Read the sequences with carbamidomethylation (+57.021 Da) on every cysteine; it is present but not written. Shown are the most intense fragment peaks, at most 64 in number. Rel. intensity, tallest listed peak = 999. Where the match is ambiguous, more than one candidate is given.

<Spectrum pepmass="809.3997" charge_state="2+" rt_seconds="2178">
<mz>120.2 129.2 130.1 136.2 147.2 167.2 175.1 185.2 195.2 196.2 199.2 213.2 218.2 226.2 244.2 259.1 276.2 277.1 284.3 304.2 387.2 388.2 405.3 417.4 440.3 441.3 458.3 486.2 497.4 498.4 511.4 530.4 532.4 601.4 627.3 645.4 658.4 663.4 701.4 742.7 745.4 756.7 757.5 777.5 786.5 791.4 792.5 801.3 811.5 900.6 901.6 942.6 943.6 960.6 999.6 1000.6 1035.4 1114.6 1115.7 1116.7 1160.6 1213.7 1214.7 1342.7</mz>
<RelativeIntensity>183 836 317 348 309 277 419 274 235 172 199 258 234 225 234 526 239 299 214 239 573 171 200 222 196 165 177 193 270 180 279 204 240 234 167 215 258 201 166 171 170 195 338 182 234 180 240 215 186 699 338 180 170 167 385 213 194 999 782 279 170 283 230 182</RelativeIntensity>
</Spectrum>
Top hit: EM[Oxidation]QVDVNQQLIER, firm, 99%
Modifications: oxidation on M2 | Monoisotopic mass: 1616.7828 Da | Precursor error: +1.3 ppm | Explained intensity: 42% | Source protein: Uncharacterized protein (A0A913Y5D4) | Order not fixed by the main ion series: E1-M2
Identified fragments:
1114.6 y9
1115.7 y9 isotope
900.6 y7
387.2 b3-H2O
259.1 b2-H2O
175.1 y1
999.6 y8
901.6 y7 isotope
277.1 b2
1213.7 y10
658.4 y5
304.2 y2
786.5 y6
1214.7 y10 isotope
417.4 y3
1000.6 y8 isotope
530.4 y4
405.3 b3
486.2 b4-H2O
960.6 b8

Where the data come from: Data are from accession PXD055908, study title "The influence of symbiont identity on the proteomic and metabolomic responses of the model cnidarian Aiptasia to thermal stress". The specimen is from Exaiptasia diaphana. The sample: material: host tissue fraction (symbionts removed). Enzyme: trypsin. Instrument used: Orbitrap Fusion Lumos. Fragmentation used: HCD. The fragment scans are low resolution (about ±0.5 m/z).